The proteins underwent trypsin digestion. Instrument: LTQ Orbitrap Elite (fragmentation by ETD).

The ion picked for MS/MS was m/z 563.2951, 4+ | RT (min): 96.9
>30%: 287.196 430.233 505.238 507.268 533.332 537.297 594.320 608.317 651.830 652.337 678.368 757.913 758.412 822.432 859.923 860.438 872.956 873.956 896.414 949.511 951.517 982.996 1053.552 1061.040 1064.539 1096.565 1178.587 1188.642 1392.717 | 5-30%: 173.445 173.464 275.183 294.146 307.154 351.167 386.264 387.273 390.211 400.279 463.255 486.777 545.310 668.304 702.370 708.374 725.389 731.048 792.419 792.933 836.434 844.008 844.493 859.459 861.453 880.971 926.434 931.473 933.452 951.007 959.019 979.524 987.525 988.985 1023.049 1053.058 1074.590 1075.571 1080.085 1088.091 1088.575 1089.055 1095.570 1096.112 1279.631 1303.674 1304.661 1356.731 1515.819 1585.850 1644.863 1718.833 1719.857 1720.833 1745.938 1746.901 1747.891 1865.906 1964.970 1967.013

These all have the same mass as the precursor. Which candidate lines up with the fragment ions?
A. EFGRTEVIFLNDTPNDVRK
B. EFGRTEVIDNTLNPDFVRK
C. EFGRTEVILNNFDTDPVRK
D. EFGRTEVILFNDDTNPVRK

B, that is, EFGRTEVIDNTLNPDFVRK.

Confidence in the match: near certain, 99%
Peaks accounted for: z2 287.196, c2 294.146, c3 351.167, z3 386.264, z3+H 387.273, z7²⁺ 430.233, z8²⁺ 486.777, c4 507.268, z4 533.332, z9²⁺ 537.297, z10²⁺ 594.320, c5 608.317, z11²⁺ 651.830, z11²⁺+i 652.337, z18³⁺ 702.370, z12²⁺ 708.374, z13²⁺ 757.913, z13²⁺+i 758.412, z14²⁺ 822.432, c7 836.434, z7 859.459, c15²⁺ 859.923, z15²⁺ 872.956, c16²⁺ 933.452, c8 949.511, z16²⁺ 951.007, z17²⁺ 979.524, c17²⁺ 982.996, z18²⁺ 1053.058, z18²⁺+i 1053.552, c18²⁺ 1061.040, c9 1064.539, z9+H 1074.590, c10 1178.587, z10+H 1188.642, c11 1279.631, z11+H 1303.674, c12 1392.717, z13+H 1515.819, z14+H 1644.863, c15 1718.833, c16 1865.906, c17 1964.970